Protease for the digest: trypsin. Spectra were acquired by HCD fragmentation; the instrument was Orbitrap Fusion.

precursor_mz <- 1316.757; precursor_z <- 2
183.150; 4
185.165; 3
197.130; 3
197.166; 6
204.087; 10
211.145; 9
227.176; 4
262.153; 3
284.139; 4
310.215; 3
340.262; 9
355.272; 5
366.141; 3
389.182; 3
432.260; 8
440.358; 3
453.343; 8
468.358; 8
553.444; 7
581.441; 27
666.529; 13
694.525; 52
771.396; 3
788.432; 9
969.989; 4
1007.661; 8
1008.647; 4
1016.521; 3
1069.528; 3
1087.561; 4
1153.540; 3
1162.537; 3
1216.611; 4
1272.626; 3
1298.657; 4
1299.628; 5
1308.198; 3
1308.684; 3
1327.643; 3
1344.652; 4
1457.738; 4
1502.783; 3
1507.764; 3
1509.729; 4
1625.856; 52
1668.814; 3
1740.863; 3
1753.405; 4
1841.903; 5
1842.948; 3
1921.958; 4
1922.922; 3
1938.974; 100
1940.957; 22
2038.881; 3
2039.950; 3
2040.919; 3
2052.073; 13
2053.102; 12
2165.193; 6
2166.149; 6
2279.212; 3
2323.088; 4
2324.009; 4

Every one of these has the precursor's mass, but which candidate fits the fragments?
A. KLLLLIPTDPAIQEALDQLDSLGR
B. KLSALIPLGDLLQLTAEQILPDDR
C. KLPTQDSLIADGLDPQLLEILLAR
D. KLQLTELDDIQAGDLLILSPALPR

Option A, KLLLLIPTDPAIQEALDQLDSLGR. The b and y ion matches total 18 for A, 0 for B, 0 for C and 0 for D.

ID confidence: confident
Fragment matches:
y18+	1938.974
b6+	694.525
y15+	1625.856
b5+	581.441
y19+	2052.073
a6+	666.529
internal-LLL	340.262
internal-IP	211.145
y7+	788.432
internal-LLLL	453.343
b4+	468.358
y4+	432.260
b9+	1007.661
a5+	553.444
b3+	355.272
y17+	1841.903
internal-LL	227.176
y11+	1216.611
y18-NH3+	1921.958
y13+	1457.738
y10+	1087.561
y12+	1344.652
internal-IP-CO	183.150
y18++	969.989
a4+	440.358
y16+	1740.863
y12-NH3+	1327.643
y9+	1016.521
y7-NH3+	771.396